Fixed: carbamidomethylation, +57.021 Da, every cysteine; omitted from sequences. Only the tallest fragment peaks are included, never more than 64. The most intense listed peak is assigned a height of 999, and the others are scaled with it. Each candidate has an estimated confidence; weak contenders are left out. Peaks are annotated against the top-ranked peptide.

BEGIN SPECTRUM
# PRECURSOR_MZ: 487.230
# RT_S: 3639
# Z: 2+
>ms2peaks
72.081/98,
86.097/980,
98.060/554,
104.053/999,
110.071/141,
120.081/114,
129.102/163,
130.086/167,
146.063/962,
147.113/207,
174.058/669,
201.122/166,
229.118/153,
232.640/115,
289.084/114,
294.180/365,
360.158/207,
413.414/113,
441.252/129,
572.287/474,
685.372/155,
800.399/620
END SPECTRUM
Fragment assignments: 147.113 y(1) +K, 294.180 y(2) +F, 441.252 y(3) +F, 572.287 y(4) +M, 685.372 y(5) +I, 800.399 y(6) +D, 174.058 b(1) +[Acetyl]-M, 289.084 b(2) +D, 129.102 y(1)-H2O, 130.086 y(1)-NH3, 146.063 a(1), 201.122 internal DI-CO, 229.118 internal DI, 360.158 internal DIM, 86.097 immonium L/I, 104.053 immonium M, 120.081 immonium F
Call: [Acetyl]-MDIMFFK (prob. 99%)
Modified residues: acetylation on the N-terminus | Monoisotopic mass: 972.4449 Da | Explained intensity: 87% | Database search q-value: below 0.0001 | Taxon: Nezara viridula | Residues whose order the peaks leave open: none

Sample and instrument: Origin (species): Nezara viridula. Sample details: material: salivary glands; sex and stage: mature female; extract: soluble protein extract, trypsin digest. Peptides were produced with trypsin as the protease. The spectra were recorded on Q Exactive Plus.